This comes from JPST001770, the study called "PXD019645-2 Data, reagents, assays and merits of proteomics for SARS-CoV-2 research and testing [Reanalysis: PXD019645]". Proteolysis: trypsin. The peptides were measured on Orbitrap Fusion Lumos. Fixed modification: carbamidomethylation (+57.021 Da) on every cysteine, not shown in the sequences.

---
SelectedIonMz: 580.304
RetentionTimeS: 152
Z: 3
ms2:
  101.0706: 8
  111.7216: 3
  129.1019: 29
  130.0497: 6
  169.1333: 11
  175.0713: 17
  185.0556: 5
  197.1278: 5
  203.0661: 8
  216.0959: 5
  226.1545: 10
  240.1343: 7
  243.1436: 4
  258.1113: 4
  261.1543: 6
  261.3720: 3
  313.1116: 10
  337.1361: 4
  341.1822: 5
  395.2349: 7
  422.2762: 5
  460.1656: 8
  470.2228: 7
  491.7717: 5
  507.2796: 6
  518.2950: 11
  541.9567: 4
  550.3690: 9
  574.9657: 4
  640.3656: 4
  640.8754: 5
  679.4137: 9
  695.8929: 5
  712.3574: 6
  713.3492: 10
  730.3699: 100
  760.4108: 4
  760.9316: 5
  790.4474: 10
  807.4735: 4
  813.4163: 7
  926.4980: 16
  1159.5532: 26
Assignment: DSQEKPKPVPDKENK - 0.90
Modified residues: none | Chemical formula: C74H123N21O27 | Calculated monoisotopic mass: 1737.8897 Da | Intensity explained: 72% | Observed mass: 1737.890 Da | Stretches of unproven order: Q3-E4, K5-K7, P8-V9, P10-D11, K12-E13, N14-K15
Ions assigned:
261.1543,y2
518.2950,y4
730.3699,y6
926.4980,y8
640.3656,y11++
541.9567,y14+++
203.0661,b2
460.1656,b4
813.4163,b7
129.1019,y1-H2O
243.1436,y2-H2O
712.3574,y6-H2O
713.3492,y6-NH3
695.8929,y12-H2O++
760.4108,y13-NH3++
185.0556,b2-H2O
313.1116,b3-H2O
175.0713,a2
169.1333,internal PV-CO
197.1278,internal PV
216.0959,internal SQ
226.1545,internal KP
341.1822,internal PDK
422.2762,internal PKPV
470.2228,internal PDKE
101.0706,imm. Q